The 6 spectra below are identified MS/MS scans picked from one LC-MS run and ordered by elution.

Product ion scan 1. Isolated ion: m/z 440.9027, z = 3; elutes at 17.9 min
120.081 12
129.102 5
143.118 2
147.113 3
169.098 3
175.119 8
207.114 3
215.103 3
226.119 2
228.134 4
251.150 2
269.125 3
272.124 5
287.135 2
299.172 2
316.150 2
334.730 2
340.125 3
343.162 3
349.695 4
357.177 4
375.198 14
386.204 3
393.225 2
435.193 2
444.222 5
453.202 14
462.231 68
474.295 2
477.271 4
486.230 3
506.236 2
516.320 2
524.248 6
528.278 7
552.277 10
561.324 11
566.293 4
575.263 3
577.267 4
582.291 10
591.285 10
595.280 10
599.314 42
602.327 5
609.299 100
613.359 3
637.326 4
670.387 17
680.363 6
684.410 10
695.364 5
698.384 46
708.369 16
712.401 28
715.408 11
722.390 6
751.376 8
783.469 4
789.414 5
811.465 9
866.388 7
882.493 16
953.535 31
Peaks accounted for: y1 +R 175.119, y3 +AE 375.198, y4 +S 462.231, y5 +F 609.299, y6 +I 722.390, b5 528.278, b6 +A 599.314, b7 +I 712.401, y2-17 287.135, y4-18 444.222, y5-18 591.285, b2-17 226.119, b6-17 582.291, internal NL 228.134, internal NLN(+0.98) 343.162, internal LN(+0.98)GA 357.177, imm F 120.081
Proposed peptide: KNLN(+0.98)GAIFSAER (good); alternatively KN(+0.98)LNGAIFSAER (speculative)
Localization is not certain.
Formula: C57H93N17O19 | Precursor error: +2.2 ppm

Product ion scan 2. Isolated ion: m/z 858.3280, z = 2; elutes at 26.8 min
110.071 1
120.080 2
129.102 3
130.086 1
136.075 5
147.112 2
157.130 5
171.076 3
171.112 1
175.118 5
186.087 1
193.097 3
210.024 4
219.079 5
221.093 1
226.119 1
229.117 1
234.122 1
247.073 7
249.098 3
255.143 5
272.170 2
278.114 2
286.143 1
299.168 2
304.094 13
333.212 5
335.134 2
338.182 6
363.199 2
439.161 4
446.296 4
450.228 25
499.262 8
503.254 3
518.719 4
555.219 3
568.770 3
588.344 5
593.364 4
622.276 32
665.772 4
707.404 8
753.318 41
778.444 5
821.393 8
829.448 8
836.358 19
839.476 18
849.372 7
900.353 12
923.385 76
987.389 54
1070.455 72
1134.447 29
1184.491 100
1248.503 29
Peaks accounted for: y1 +R 175.118, y3 +TS 363.199, y4 +S 450.228, y6 +GD 622.276, y7 +M 753.318, y8 +M(+15.99) 900.353, y9 +S 987.389, y10 +F 1134.447, y11 +N 1248.503, b2 +DM 247.073, b3 +G 304.094, y8-64 836.358, y9-64 923.385, y10-64 1070.455, y11-64 1184.491, a2 219.079, internal GYN 335.134, imm F 120.080, imm Y 136.075
Proposed peptide: DMGYNFSM(+15.99)MGDSTSR via the M+1 peak (firm)
Formula: C68H103N19O27S3 | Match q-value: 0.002

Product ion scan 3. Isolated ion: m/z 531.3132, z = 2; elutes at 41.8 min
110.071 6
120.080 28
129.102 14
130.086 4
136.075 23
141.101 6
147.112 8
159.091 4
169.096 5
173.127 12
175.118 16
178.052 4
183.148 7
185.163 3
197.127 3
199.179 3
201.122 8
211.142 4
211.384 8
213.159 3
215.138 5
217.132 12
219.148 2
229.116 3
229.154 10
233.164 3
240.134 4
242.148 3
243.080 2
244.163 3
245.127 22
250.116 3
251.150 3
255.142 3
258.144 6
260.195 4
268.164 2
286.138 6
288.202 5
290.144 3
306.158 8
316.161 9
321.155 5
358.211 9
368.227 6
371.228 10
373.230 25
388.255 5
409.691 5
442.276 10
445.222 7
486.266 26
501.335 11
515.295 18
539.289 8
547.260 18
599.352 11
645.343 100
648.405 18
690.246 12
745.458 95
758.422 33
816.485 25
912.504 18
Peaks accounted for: y1 +K 147.112, y2 +I 260.195, y3 +Q 388.255, y4 +I 501.335, y5 +F 648.405, y6 +P 745.458, y6^2 373.230, y7 +A 816.485, b2 +FP 245.127, b3 +A 316.161, y1-18 129.102, y1-17 130.086, y3-17 371.228, a2 217.132, internal PFI 358.211, internal PFIQ 486.266, internal PFIQI 599.352, imm F 120.080
Proposed peptide: FPAPFIQIK via the M+1 peak (firm)
Formula: C54H81N11O11 | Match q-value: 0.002

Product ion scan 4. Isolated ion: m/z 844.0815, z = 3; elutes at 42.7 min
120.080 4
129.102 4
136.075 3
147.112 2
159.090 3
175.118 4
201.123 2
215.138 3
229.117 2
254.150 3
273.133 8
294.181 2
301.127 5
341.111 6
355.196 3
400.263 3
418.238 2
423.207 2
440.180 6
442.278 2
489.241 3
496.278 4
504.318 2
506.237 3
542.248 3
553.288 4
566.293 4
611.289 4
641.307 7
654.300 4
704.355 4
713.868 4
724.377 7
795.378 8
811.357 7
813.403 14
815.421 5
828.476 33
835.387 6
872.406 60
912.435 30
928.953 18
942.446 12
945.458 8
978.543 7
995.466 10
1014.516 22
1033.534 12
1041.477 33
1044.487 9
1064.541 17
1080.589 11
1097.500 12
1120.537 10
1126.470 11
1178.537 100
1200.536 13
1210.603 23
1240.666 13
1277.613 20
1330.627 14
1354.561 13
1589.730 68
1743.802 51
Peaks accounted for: y1 +R 175.118, y4 +YC(+57.02)L 611.289, y5 +I 724.377, y7 +GM 912.435, y8 +E 1041.477, y9 +H 1178.537, y10 +V 1277.613, y13 +PNT 1589.730, y13^2 795.378, y15 +GP 1743.802, y15^2 872.406, y16^2 +I 928.953, y19^2 +GTI 1064.541, b2 +NW 301.127, y14-17^2 835.387, a2 273.133, internal TV 201.123, internal TI 215.138, imm Y 136.075, imm W 159.090
Proposed peptide: NWTGTIIGPPNTVHEGMIYC(+57.02)LR via the M+1 peak (firm)
Formula: C112H173N31O32S2 | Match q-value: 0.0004

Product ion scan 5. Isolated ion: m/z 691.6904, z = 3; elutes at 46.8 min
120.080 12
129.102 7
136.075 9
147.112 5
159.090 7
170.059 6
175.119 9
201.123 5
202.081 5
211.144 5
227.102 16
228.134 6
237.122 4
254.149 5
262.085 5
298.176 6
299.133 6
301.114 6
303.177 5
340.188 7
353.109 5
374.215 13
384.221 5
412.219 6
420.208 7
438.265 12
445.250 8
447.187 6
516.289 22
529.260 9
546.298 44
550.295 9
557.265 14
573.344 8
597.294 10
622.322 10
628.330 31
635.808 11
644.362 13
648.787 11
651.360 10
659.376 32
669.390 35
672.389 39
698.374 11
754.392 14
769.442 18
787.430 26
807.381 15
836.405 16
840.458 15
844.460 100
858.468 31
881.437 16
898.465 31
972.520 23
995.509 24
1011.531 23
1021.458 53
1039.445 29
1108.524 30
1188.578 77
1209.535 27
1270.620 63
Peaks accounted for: y1 +R 175.119, y3 +GA 303.177, y4 +A 374.215, y5 +A 445.250, y6 +T 546.298, y7 +L 659.376, y8 +Q 787.430, y9 +G 844.460, y10 +Q 972.520, y12 +SE 1188.578, b2 +SN 202.081, b3 +P 299.133, b4 +I 412.219, b6-17 622.322, a4 384.221
Proposed peptide: SNPIVQMISEQGQLTAAGAR via the M+2 peak (good); alternatively SNPIVQ(+0.98)MISEQGQLTAAGAR via the M+1 peak (speculative)
A deamidated peptide is hard to tell from a heavier isotope of the unmodified one.
Formula: C86H147N27O30S | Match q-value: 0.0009

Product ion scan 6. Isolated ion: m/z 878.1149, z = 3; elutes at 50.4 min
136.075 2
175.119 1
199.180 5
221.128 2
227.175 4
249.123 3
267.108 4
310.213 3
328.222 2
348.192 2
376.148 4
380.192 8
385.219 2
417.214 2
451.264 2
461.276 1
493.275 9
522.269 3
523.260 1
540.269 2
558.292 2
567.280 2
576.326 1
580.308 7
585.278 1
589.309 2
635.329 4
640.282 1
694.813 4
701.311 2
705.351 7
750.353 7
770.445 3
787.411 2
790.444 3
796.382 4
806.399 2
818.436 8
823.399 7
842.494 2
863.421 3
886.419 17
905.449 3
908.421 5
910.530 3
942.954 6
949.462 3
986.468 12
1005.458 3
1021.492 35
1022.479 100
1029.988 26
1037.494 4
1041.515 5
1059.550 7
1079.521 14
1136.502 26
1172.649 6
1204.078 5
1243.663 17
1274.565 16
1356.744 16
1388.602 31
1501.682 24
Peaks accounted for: y1 +R 175.119, y3 +YL 451.264, y4 +E 580.308, y6 +TN(+0.98) 796.382, y8 +PE 1022.479, y10 +HD 1274.565, y11 +N 1388.602, y11^2 694.813, y12 +I 1501.682, y15^2 +GNV 886.419, y16^2 +I 942.954, y17^2 +S 986.468, y18^2 +S 1029.988, y19^2 +V 1079.521, b2 +II 227.175, b3 +T 328.222, y8-17 1005.458, b3-18 310.213, a2 199.180, internal TF-28 221.128, internal TF 249.123, internal TFV 348.192, internal ITFV 461.276, imm Y 136.075
Proposed peptide: IITFVSSIGNVINHDPETN(+0.98)EYLR (firm)
Formula: C117H182N30O39 | Precursor error: +1.8 ppm | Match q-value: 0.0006

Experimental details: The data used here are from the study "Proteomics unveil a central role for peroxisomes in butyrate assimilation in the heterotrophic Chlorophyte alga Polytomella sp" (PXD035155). Material from Polytomella sp. SAG 198.80 was analysed. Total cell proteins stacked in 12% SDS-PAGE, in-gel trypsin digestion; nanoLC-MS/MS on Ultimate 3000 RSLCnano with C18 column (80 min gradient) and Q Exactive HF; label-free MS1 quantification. Conditions of this sample: strain: SAG 198.80; material: cells; medium: HAP medium with acetate (1 gC/L); time: exponential growth phase. enzyme=trypsin. Instrument used: Q Exactive HF.